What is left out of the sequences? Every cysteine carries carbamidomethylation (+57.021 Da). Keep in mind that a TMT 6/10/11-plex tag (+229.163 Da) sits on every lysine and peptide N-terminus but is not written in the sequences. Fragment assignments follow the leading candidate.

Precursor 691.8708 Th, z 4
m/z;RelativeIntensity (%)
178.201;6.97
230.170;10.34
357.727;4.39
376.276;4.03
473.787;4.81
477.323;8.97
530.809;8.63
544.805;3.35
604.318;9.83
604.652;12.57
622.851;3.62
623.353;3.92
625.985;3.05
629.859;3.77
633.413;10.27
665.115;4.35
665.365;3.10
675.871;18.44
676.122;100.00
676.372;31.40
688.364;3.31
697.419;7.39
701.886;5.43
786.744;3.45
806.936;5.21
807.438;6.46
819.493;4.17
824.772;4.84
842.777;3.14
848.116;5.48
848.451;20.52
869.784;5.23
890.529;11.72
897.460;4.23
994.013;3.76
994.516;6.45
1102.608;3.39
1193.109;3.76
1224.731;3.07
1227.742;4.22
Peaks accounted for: 376.276 -> y1, 477.323 -> y2, 633.413 -> y4, 819.493 -> y5, 890.529 -> y6, 1102.608 -> y8, 629.859 -> y9++, 357.727 -> b5++, 544.805 -> b8++, 697.419 -> b5-NH3, 675.871 -> prec-CH4SO++++, 230.170 -> tag ion
ID: IASGRPYNPSM[Oxidation]SRPDAWGVTK [90%]
Modifications: oxidation on M11; Chemical formula: C116[13C]8H196N32[15N]2O35S; Explained intensity: 24%; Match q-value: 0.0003; Source protein: Betaine--homocysteine S-methyltransferase 1 (Bhmt, O35490)

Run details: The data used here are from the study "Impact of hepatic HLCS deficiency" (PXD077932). Biological source: Mus musculus. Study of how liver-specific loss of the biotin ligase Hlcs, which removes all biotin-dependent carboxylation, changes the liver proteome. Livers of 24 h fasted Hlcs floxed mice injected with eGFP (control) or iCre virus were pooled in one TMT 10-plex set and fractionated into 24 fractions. Sample conditions: run type: fraction series; material: liver; genotype: Hlcs floxed; time: 24 h fasted; tmt mix: eGFP-injected control and iCre-injected Hlcs liver knockout; fraction: 10. enzyme=trypsin. These are HCD spectra acquired on Orbitrap Fusion Lumos.